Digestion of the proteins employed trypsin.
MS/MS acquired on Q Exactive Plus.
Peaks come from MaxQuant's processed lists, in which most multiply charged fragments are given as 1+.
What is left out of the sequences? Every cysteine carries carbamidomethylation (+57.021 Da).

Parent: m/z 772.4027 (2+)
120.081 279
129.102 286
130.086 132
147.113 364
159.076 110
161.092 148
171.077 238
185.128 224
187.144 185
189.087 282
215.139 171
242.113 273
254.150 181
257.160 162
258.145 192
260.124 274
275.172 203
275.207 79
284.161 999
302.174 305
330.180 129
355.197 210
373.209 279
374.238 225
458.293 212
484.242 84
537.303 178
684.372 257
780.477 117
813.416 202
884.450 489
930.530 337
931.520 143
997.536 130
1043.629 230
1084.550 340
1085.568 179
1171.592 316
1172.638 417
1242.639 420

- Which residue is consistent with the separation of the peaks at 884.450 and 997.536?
  A gap of 113.086 fits leucine or isoleucine (L/I), residue mass 113.084.

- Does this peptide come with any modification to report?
  No, nothing to report.

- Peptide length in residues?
  Residue count: 14.

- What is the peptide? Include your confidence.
  STLASSLAEFYVQK
P(correct): 0.99
Could also be: none close

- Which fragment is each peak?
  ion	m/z
F immonium	120.081
y1-H2O	129.102
y1-NH3	130.086
y1	147.113
int(AS)	159.076
a2	161.092
b2-H2O	171.077
int(LA)	185.128
int(TL-CO)	187.144
b2	189.087
int(TL)	215.139
y2-H2O	257.160
y2-NH3	258.145
y2	275.172
b3-H2O	284.161
b3	302.174
b4-H2O	355.197
b4	373.209
y3	374.238
y4	537.303
y5	684.372
y6	813.416
y7	884.450
y8	997.536
y10	1171.592
y11	1242.639

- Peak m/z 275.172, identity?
  That's y2 at m/z 275.172, in other words the last 2 residues (QK), charge 1+.

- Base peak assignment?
  The signal at m/z 284.161 corresponds to b3-H2O, namely the first 3 residues (STL), charge 1+ after loss of water.

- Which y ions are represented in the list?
  y1, y2, y3, y4, y5, y6, y7, y8, y10 and y11.